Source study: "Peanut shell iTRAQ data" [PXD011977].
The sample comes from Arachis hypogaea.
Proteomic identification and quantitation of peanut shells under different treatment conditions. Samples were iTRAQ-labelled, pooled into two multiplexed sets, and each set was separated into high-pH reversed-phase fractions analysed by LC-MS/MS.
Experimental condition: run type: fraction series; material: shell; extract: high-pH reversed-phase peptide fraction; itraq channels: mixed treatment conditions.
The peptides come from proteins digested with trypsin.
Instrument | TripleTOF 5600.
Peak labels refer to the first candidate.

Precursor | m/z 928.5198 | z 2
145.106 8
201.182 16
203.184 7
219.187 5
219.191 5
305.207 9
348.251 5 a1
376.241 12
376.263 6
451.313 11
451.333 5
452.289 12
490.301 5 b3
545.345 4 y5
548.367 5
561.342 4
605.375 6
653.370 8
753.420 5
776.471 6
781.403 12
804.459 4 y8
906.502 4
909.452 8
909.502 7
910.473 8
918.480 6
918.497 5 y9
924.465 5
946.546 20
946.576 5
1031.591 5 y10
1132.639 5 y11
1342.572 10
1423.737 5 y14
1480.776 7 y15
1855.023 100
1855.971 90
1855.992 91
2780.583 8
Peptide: [iTRAQ8plex]-AGGAYTLNTASAVTVR 0.90
Modifications: an iTRAQ 8-plex tag on the N-terminus; Chemical formula: C73[13C]7H134N23[15N]O26; Calculated mass: 1855.0106 Da; Precursor mass error: +7.8 ppm; Intensity explained: 8%; Bond coverage: 8 of 15; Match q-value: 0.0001; Order taken from the database: A4-Y5, T9-S11, A12-R16